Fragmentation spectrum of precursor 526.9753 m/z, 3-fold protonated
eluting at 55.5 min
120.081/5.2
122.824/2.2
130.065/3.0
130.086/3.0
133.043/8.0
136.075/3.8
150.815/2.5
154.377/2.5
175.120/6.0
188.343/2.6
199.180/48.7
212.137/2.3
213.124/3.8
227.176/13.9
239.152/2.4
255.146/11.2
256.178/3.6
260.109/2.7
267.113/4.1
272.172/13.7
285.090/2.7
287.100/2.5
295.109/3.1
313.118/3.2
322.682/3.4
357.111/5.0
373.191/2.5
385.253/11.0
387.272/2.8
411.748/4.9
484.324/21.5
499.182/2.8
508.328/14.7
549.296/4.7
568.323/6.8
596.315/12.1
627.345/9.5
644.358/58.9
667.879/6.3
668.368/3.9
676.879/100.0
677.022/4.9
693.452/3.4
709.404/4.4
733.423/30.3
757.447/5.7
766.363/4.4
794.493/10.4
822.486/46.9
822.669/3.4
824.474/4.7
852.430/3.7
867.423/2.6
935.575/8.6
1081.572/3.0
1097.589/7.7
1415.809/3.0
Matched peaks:
y1+ +R 175.120
y2+ +P 272.172
y3+ +I 385.253
y4+ +V 484.324
y5+ +C(cam) 644.358
y5++ 322.682
y6+ +I 757.447
y9+ +PNE 1097.589
y9++ 549.296
y10++ +R 627.345
y11++ +V 676.879
y12++ +I 733.423
b2+ +LI 227.176
b6+ 693.452
b7+ +E 822.486
b7++ 411.748
b8+ +I 935.575
y2-NH3+ 255.146
y11-H2O++ 667.879
y11-NH3++ 668.368
a2+ 199.180
a7+ 794.493
int(VR) 256.178
int(C(cam)V) 260.109
int(IC(cam)V) 373.191
imm C(cam) 133.043
Putative peptide: LIVRPNEIC(cam)VIPR
Probability: 99%
Organism: Aspergillus oryzae
Neutral mass: 1577.904 Da
Order not fixed by the main ion series: P5-N6

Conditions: Species in the dataset: Lathyrus oleraceus and Aspergillus oryzae RIB40. Conditions of this sample: material: aqueous extract of colonized pea; time: 7 days; medium: whole yellow pea (solid-state fermentation). Digestion protease: trypsin. Data acquired on Orbitrap Exploris 480.